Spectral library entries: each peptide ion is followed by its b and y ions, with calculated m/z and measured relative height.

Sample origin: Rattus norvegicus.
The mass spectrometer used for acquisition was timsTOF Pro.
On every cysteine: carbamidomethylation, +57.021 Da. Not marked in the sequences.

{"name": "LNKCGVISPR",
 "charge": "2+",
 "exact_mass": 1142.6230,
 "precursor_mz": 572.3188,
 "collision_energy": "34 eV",
 "mzs": [228.134, 472.288, 571.356, 628.378, 785.434, 788.408, 916.503],
 "intensities": [73.4, 55.3, 85.1, 81.9, 24.5, 100.0, 72.4],
 "annotation": ["b2", "y4", "y5", "y6", "b7", "y7", "y8"]}

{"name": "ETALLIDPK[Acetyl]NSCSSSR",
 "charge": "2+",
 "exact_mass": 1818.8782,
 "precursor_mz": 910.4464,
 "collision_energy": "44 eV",
 "mzs": [302.135, 415.219, 436.215, 528.303, 596.246, 641.387, 683.278, 756.414, 797.321, 967.426, 1023.572, 1064.479, 1137.615, 1179.506, 1292.590, 1405.674],
 "intensities": [48.2, 54.6, 56.0, 97.9, 51.8, 100.0, 55.3, 54.6, 29.1, 46.8, 36.2, 77.3, 26.2, 87.3, 44.7, 6.4],
 "annotation": ["b3", "b4", "y4", "b5", "y5", "b6", "y6", "b7", "y7", "y8", "b9", "y9", "b10", "y10", "y11", "y12"]}

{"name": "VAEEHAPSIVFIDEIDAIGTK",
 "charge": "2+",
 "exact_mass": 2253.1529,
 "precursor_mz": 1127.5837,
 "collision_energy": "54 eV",
 "mzs": [305.182, 418.266, 429.198, 489.303, 566.257, 604.330, 637.294, 717.414, 734.347, 821.379, 846.457, 934.463, 961.484, 1074.568, 1180.600, 1221.636, 1320.705, 1408.711, 1520.821, 1617.873, 1650.837, 1688.911],
 "intensities": [52.4, 44.0, 38.7, 31.5, 44.0, 88.7, 100.0, 13.1, 35.7, 29.2, 25.0, 16.7, 42.8, 47.0, 42.3, 29.8, 15.5, 5.4, 39.3, 15.5, 35.7, 28.6],
 "annotation": ["y3", "y4", "b4", "y5", "b5", "y6", "b6", "y7", "b7", "b8", "y8", "b9", "y9", "y10", "b11", "y11", "y12", "b13", "y14", "y15", "b15", "y16"]}

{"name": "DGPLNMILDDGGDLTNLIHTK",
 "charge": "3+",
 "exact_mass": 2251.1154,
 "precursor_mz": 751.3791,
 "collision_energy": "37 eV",
 "mzs": [248.160, 270.108, 383.193, 385.219, 413.743, 470.285, 497.235, 498.303, 527.798, 556.309, 584.820, 611.388, 628.276, 642.333, 699.847, 725.430, 741.360, 756.389, 812.931, 826.478, 854.444, 878.451, 935.472, 939.562, 992.014, 1040.541, 1054.589, 1084.498, 1111.611, 1141.519, 1168.632, 1283.659, 1313.568, 1398.686, 1426.652, 1511.770],
 "intensities": [14.3, 19.8, 40.9, 32.9, 19.6, 15.0, 27.4, 17.2, 15.7, 15.0, 24.2, 7.5, 22.0, 18.2, 42.8, 49.6, 12.1, 100.0, 39.7, 63.7, 11.6, 47.7, 36.3, 18.9, 35.6, 10.7, 9.0, 14.8, 4.8, 9.7, 6.5, 16.0, 11.9, 2.2, 2.2, 16.5],
 "annotation": ["y2", "b3", "b4", "y3", "y7++", "y8++", "b5", "y4", "y9++", "y10++", "y11++", "y5", "b6", "y12++", "y13++", "y6", "b7", "y14++", "y15++", "y7", "b8", "y16++", "y17++", "y8", "y18++", "y19++", "y9", "b10", "y10", "b11", "y11", "y12", "b13", "y13", "b14", "y14"]}

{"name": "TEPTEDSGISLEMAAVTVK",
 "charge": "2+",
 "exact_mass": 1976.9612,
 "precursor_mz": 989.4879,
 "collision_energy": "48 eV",
 "mzs": [347.229, 429.198, 517.334, 588.372, 760.300, 817.321, 848.455, 930.405, 1048.571, 1218.676, 1305.708],
 "intensities": [87.0, 100.0, 80.5, 71.4, 14.3, 88.3, 67.5, 55.9, 77.9, 59.7, 11.7],
 "annotation": ["y3", "b4", "y5", "y6", "b7", "b8", "y8", "b9", "y10", "y12", "y13"]}

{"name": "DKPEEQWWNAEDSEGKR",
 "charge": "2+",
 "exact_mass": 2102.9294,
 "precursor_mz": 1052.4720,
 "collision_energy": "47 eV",
 "mzs": [576.310, 599.267, 820.380, 913.405, 1005.460, 1099.484, 1191.539, 1377.618],
 "intensities": [100.0, 60.2, 58.1, 45.2, 57.0, 40.9, 40.9, 41.9],
 "annotation": ["y5", "b5", "y7", "b7", "y9", "b8", "y10", "y11"]}

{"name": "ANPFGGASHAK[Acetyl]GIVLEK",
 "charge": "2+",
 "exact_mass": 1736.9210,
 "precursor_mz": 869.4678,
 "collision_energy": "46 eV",
 "mzs": [276.155, 283.140, 389.239, 430.208, 487.230, 488.308, 544.251, 601.392, 658.413, 702.321, 828.519, 839.379, 899.556, 1036.615, 1080.522, 1123.647, 1250.628, 1251.706, 1308.727, 1591.823],
 "intensities": [52.1, 39.8, 68.3, 55.3, 30.9, 57.7, 100.0, 50.4, 51.2, 56.9, 43.9, 17.1, 69.9, 26.8, 10.6, 56.1, 47.1, 7.3, 34.2, 49.6],
 "annotation": ["y2", "b3", "y3", "b4", "b5", "y4", "b6", "y5", "y6", "b8", "y7", "b9", "y8", "y9", "b11", "y10", "b13", "y12", "y13", "b16"]}

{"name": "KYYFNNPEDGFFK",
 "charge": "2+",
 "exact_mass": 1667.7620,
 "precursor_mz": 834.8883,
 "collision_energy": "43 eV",
 "mzs": [292.166, 294.181, 455.229, 498.271, 602.297, 613.298, 716.340, 742.341, 830.383, 839.393, 953.436, 1067.479, 1171.505, 1214.548, 1377.611],
 "intensities": [88.9, 65.6, 67.8, 93.3, 55.6, 61.1, 55.6, 62.2, 67.8, 100.0, 54.4, 50.0, 33.3, 33.3, 27.8],
 "annotation": ["b2", "y2", "b3", "y4", "b4", "y5", "b5", "y6", "b6", "y7", "y8", "y9", "b9", "y10", "y11"]}

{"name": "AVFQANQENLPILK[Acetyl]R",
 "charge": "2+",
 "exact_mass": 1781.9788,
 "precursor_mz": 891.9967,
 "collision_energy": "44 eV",
 "mzs": [318.181, 345.224, 446.240, 458.309, 517.277, 571.393, 631.320, 668.445, 759.378, 781.529, 888.421, 895.572, 1002.464, 1024.615, 1115.548, 1152.674, 1266.716, 1325.685, 1337.754],
 "intensities": [38.7, 24.8, 17.5, 31.7, 31.1, 23.6, 13.3, 100.0, 12.1, 23.3, 33.5, 42.0, 18.1, 34.1, 19.9, 13.3, 22.1, 6.3, 14.5],
 "annotation": ["b3", "y2", "b4", "y3", "b5", "y4", "b6", "y5", "b7", "y6", "b8", "y7", "b9", "y8", "b10", "y9", "y10", "b12", "y11"]}